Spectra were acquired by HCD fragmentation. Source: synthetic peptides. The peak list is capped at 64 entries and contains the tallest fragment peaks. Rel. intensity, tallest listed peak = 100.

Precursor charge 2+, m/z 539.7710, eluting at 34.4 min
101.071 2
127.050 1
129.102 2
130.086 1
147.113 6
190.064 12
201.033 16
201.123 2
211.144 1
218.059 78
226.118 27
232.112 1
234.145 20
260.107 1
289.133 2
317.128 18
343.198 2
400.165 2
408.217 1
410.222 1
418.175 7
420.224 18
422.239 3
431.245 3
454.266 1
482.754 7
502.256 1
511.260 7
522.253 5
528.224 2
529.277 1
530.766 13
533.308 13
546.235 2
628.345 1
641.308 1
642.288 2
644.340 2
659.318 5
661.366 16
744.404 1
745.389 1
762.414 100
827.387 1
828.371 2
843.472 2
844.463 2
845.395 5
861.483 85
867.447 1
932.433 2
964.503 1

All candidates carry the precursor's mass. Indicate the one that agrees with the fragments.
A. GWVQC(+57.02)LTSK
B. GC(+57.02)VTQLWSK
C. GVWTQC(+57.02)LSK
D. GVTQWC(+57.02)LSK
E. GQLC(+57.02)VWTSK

GC(+57.02)VTQLWSK, labeled B. Counting the matched b and y ions gives 5 for A, 16 for B, 5 for C, 5 for D and 5 for E.

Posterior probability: 99%
Peak identities: 762.414: y6 | 861.483: y7 | 218.059: b2 | 234.145: y2 | 420.224: y3 | 317.128: b3 | 661.366: y5 | 530.766: precursor-H2O^2 | 533.308: y4 | 190.064: a2 | 511.260: y8^2 | 418.175: b4 | 147.113: y1 | 845.395: b7 | 659.318: b6 | 431.245: y7^2 | 422.239: y7-H2O^2 | 400.165: b4-H2O | 843.472: y7-H2O | 546.235: b5 | 101.071: Imm-Q | 289.133: a3 | 201.123: int VT | 844.463: y7-NH3 | 932.433: b8 | 644.340: y5-NH3 | 528.224: b5-H2O | 642.288: b6-NH3 | 129.102: y1-H2O | 828.371: b7-NH3 | 343.198: int TQL | 827.387: b7-H2O | 745.389: y6-NH3 | 529.277: int TQLW | 744.404: y6-H2O | 502.256: y8-H2O^2 | 641.308: b6-H2O | 130.086: y1-NH3 | 232.112: int C(+57.02)V-CO | 260.107: int C(+57.02)V